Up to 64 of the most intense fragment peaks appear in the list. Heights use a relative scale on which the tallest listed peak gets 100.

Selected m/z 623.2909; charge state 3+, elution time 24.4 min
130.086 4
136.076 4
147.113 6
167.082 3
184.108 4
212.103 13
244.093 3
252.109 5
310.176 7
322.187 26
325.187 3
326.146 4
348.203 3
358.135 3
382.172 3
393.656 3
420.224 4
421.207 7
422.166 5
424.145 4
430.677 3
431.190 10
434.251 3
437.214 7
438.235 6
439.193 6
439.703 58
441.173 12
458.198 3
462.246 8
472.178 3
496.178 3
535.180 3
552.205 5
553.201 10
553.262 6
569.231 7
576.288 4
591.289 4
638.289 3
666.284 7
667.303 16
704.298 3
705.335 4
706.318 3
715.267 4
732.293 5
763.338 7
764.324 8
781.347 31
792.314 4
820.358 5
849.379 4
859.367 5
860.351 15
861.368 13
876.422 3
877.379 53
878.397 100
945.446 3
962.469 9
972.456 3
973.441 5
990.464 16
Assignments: y1 +K at 147.113 | y2 +Y at 310.176 | y3 +Q at 438.235 | y4 +D at 553.262 | y5 +N at 667.303 | y6 +N at 781.347 | y7 +P at 878.397 | y7²⁺ at 439.703 | b2 +NP at 212.103 | b3 +L at 325.187 | b4 +H at 462.246 | b5 +N at 576.288 | b6 +E at 705.335 | b7 +D at 820.358 | b8 +G at 877.379 | b8²⁺ at 439.193 | b9 +L at 990.464 | y1-NH3 at 130.086 | y3-H2O at 420.224 | y3-NH3 at 421.207 | y6-H2O at 763.338 | y6-NH3 at 764.324 | y6-H2O²⁺ at 382.172 | y7-NH3²⁺ at 431.190 | b8-H2O at 859.367 | b8-NH3 at 860.351 | b8-NH3²⁺ at 430.677 | b9-H2O at 972.456 | b9-NH3 at 973.441 | a2 at 184.108 | a4 at 434.251 | a8 at 849.379 | a9 at 962.469 | int. NE at 244.093 | int. HN at 252.109 | int. PNN at 326.146 | int. PLH at 348.203 | int. NDQ at 358.135 | int. PNND at 441.173 | int. NNDQ at 472.178 | int. HNED at 496.178 | int. PNNDQ at 569.231 | int. PLHNE at 591.289 | int. PLHNED at 706.318 | int. PNNDQY at 732.293 | imm Y at 136.076
Shortlist:
1. NPLHNEDGLPNNDQYK - 99%
Modifications: none
Mass error: +0.7 ppm
Share of listed intensity explained: 82%
Backbone bonds with an ion: 14 of 15
From protein: Glutamate receptor ionotropic, NMDA 2A (Grin2a, P35436)
Order not shown by the fragments: N1-P2

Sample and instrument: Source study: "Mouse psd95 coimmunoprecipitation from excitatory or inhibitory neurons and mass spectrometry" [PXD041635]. Taxon: Mus musculus. Recorded for this sample: genotype: PSD95-GFP knock-in, Cre in vGAT inhibitory neurons; neuron type: inhibitory; extract: GFP nanobody pull-down of PSD95 complexes. Cleavage enzyme: trypsin. The instrument was LTQ, and the fragmentation method was HCD.